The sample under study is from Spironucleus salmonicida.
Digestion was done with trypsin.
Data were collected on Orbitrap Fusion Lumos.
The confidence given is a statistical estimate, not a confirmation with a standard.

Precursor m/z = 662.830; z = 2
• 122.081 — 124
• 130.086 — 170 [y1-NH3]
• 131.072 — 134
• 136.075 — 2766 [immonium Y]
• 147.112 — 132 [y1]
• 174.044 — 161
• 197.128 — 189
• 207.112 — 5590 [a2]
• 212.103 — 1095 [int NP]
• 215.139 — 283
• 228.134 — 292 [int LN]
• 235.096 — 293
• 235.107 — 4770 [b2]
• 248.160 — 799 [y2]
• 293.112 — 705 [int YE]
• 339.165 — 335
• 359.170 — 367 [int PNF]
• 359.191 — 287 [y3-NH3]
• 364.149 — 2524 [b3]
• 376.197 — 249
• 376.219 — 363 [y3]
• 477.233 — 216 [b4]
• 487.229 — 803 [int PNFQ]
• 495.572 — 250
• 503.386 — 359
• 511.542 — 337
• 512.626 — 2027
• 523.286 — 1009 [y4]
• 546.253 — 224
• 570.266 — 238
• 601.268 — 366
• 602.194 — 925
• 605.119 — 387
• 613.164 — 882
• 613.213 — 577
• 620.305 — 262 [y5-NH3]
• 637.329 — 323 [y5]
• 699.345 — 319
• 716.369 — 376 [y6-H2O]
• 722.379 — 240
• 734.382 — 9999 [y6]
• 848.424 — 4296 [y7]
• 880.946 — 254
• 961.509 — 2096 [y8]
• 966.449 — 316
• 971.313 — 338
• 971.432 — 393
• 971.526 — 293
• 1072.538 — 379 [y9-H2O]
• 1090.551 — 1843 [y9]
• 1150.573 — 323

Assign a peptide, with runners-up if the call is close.
AYELNPNFQTK, 99%

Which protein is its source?
Tetratricopeptide repeat-containing protein (SS50377_23235, A0A9P8LWL1), residues 154 to 164; number of other genes with the same peptide: 1.

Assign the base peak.
The ion y6 gives the peak at m/z 734.382; it corresponds to the last 6 residues (PNFQTK), charge 1+.